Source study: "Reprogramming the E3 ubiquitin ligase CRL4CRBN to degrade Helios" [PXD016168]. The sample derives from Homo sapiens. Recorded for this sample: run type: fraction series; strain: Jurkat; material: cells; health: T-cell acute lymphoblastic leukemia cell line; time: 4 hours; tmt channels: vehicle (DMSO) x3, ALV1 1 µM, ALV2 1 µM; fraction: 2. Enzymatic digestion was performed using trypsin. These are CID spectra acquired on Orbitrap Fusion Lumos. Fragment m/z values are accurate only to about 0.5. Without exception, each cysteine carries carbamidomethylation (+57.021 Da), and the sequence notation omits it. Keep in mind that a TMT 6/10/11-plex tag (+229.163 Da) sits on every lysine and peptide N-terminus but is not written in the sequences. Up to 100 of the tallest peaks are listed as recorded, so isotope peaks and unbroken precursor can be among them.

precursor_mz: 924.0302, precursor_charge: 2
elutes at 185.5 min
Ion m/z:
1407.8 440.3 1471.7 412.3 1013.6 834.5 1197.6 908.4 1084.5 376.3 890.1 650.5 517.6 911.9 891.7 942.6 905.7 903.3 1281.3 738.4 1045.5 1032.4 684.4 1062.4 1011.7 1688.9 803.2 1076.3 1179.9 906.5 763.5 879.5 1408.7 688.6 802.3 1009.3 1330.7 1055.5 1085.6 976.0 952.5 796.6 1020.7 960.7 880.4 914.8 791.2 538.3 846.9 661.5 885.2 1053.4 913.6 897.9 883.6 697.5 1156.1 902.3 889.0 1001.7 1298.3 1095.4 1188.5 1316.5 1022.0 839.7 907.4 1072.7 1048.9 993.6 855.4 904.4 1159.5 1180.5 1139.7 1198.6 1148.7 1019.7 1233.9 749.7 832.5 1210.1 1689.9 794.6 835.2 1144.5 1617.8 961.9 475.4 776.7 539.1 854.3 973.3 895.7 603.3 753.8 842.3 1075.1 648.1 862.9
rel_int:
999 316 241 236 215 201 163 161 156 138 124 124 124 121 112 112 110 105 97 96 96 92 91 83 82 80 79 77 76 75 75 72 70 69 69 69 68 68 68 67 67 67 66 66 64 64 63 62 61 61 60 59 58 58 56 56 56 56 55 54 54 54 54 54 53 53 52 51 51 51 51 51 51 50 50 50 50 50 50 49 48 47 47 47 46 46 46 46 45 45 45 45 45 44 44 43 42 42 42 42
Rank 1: PIPILAAGFCSDK
Match confidence: firm
Chemical formula: C79[13C]8H141N17[15N]2O22S
Mass error: +1.6 ppm
Share of listed intensity explained: 39%
Backbone bonds with an ion: 7 of 12
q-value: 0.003
Source protein: WD repeat-containing protein 43 (WDR43, Q15061)
Location: 332-344
Protein's organism: Homo sapiens
Measured neutral mass: 1846.046 Da
Identified fragments:
376.3: y1
412.3: a2
440.3: b2
650.5: b4
738.4: y4
763.5: b5
834.5: b6
905.7: b7
942.6: y6
1013.6: y7
1084.5: y8
1085.6: y8 iso1
1197.6: y9
1198.6: y9 iso1
1407.8: y11
1408.7: y11 iso1
1471.7: b12